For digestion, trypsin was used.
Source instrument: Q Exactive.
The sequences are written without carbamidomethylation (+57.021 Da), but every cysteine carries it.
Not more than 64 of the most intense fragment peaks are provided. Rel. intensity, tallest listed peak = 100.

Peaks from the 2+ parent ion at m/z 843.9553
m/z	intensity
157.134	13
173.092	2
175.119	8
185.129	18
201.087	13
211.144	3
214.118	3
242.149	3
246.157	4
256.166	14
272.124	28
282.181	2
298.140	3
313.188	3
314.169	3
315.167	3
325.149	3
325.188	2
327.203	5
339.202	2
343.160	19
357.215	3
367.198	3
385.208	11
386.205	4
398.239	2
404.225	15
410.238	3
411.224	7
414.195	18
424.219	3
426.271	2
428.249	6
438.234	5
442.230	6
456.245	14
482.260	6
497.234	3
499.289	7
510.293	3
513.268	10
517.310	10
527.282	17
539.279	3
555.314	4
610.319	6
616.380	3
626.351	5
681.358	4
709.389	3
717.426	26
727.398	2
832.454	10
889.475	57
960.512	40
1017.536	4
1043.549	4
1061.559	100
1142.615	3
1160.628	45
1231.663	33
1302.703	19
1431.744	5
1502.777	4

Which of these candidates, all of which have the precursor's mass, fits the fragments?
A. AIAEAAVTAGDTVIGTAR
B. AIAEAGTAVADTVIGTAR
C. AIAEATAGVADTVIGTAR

Answer: A

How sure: confident
Fragment matches: a2+ (157.134) | int. TA (173.092) | y1+ (175.119) | b2+ (185.129) | int. AE (201.087) | int. AAV (242.149) | y2+ (246.157) | b3+ (256.166) | int. AEA (272.124) | int. IAE (314.169) | int. AEAA (343.160) | a4+ (357.215) | b4-H2O+ (367.198) | b4+ (385.208) | y4+ (404.225) | a5+ (428.249) | b5-H2O+ (438.234) | b5+ (456.245) | a6+ (499.289) | y5+ (517.310) | b6+ (527.282) | y6+ (616.380) | b7+ (626.351) | b8-H2O+ (709.389) | y7+ (717.426) | b8+ (727.398) | y8+ (832.454) | y9+ (889.475) | y10+ (960.512) | y11-H2O+ (1043.549) | y11+ (1061.559) | y12-H2O+ (1142.615) | y12+ (1160.628) | y13+ (1231.663) | y14+ (1302.703) | y15+ (1431.744) | y16+ (1502.777)